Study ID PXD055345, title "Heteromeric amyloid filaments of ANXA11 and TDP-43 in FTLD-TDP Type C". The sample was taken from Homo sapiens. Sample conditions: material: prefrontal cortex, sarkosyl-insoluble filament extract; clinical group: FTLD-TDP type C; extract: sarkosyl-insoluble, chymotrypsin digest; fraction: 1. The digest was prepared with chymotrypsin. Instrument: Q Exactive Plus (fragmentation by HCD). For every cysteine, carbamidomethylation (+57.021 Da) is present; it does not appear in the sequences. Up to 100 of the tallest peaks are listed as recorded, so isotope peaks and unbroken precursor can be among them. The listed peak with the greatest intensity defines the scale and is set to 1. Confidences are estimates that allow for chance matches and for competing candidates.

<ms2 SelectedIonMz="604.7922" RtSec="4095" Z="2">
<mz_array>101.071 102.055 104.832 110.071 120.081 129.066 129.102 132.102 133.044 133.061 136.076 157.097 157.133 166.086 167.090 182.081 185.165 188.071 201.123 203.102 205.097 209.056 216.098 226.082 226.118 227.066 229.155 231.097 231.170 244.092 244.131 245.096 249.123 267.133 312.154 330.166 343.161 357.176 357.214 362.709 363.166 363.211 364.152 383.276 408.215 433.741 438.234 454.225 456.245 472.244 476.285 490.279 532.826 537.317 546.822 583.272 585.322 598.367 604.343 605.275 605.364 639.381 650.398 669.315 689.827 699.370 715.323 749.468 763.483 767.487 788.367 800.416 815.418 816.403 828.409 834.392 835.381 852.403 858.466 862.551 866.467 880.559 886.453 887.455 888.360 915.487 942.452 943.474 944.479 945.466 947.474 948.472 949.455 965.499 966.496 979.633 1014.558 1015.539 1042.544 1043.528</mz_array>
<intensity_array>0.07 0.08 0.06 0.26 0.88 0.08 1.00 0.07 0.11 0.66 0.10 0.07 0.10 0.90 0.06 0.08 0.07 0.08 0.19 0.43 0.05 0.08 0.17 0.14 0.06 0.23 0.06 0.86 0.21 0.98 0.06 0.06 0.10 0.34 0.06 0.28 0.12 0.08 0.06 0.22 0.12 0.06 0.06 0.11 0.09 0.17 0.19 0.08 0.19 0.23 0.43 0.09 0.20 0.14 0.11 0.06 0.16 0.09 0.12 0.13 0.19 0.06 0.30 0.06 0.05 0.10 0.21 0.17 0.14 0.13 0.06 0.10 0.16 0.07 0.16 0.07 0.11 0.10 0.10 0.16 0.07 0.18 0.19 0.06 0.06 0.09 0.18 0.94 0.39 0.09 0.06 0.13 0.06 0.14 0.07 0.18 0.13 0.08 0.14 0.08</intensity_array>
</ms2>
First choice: DQLDKDINTF (confidence 99%)
Calculated mass: 1207.5721 Da | Precursor mass error: -1.8 ppm | Explained intensity: 32% | Bond coverage: 6 of 9 | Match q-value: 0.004 | From protein: Nucleolar protein 56 (NOP56, O00567) | Residues: 176-185 | Protein's organism: Homo sapiens | Precursor neutral mass: 1207.570 Da | Order not fixed by the main ion series: D1-Q2, D4-D6
Fragment ions: 166.086: y1 | 267.133: y2 | 852.403: y7 | 965.499: y8 | 244.092: b2 | 357.176: b3 | 715.323: b6 | 828.409: b7 | 942.452: b8 | 249.123: y2-H2O | 363.166: y3-H2O | 364.152: y3-NH3 | 834.392: y7-H2O | 835.381: y7-NH3 | 947.474: y8-H2O | 948.472: y8-NH3 | 226.082: b2-H2O | 227.066: b2-NH3 | 583.272: b5-NH3 | 216.098: a2 | 800.416: a7 | 343.161: DIN internal | 357.214: LDK internal | 101.071: Q immonium | 120.081: F immonium | 167.090: y1+i | 245.096: b2+i | 966.496: y8+i